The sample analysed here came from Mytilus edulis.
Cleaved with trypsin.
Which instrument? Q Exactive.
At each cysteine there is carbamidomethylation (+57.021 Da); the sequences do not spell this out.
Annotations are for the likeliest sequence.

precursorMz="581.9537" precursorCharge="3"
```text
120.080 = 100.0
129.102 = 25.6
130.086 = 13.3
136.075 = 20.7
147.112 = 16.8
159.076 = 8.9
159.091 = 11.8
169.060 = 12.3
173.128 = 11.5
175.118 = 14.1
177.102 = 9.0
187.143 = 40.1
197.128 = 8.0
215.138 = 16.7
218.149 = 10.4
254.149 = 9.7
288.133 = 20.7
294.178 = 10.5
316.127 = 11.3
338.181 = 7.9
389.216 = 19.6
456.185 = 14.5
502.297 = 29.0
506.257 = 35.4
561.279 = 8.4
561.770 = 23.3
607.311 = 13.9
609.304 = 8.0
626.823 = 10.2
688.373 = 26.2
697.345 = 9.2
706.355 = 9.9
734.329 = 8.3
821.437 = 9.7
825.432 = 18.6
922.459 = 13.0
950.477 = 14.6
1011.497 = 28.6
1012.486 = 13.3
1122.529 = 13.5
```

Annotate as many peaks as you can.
[(120.080, "imm. F"), (187.143, "internal TL-CO"), (506.257, "y9^2"), (502.297, "y5"), (1011.497, "y9"), (688.373, "y6"), (129.102, "y1-H2O"), (561.770, "y10-NH3^2"), (389.216, "y4"), (825.432, "y7"), (147.112, "y1"), (215.138, "internal TL"), (1122.529, "y10-NH3"), (130.086, "y1-NH3"), (169.060, "b2-H2O"), (159.091, "imm. W"), (316.127, "b3-H2O"), (218.149, "y2"), (626.823, "y11^2"), (697.345, "y13-NH3^2"), (159.076, "a2"), (561.279, "y10-H2O^2"), (197.128, "internal TL-H2O")]

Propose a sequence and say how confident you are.
EGFGTLQGEHWLGNAK
Probability correct: 0.99

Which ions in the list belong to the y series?
y1, y2, y4, y5, y6, y7, y9 and y11.

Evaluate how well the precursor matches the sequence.
We calculate m/z 581.9532, so the error is +0.9 ppm.

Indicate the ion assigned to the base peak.
Ion imm. F is the peak at m/z 120.080: the immonium ion of phenylalanine.